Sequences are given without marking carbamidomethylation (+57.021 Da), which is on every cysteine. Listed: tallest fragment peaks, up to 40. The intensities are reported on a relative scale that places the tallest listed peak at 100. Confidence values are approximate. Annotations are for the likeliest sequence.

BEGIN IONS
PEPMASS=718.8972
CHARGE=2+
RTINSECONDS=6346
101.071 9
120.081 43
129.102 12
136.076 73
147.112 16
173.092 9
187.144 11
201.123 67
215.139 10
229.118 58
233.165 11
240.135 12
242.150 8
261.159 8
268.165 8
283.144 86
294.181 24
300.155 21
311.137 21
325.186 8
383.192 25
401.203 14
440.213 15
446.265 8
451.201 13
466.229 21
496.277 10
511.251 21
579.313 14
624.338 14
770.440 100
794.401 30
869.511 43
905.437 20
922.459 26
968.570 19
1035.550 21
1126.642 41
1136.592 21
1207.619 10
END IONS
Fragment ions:
| m/z | ion |
|---|---|
| 770.440 | y7 |
| 283.144 | a2 |
| 136.076 | Imm-Y |
| 201.123 | int(TV) |
| 229.118 | int(LD) |
| 120.081 | Imm-F |
| 869.511 | y8 |
| 1126.642 | y11 |
| 511.251 | int(PNLDA) |
| 300.155 | int(LDA) |
| 311.137 | b2 |
| 968.570 | y9 |
| 147.112 | y1 |
| 440.213 | int(PNLD) |
| 624.338 | int(PNLDAI) |
| 451.201 | b4-H2O |
| 129.102 | y1-H2O |
| 446.265 | y4 |
| 325.186 | int(PNL) |
Proposed sequence: YFGTVVPNLDAIK (prob. 99%)
Modifications: none
Chemical formula: C68H105N15O19
Backbone bonds with an ion: 6 of 12
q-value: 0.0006

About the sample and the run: The proteins had been digested by trypsin. Precursor fragmentation: HCD.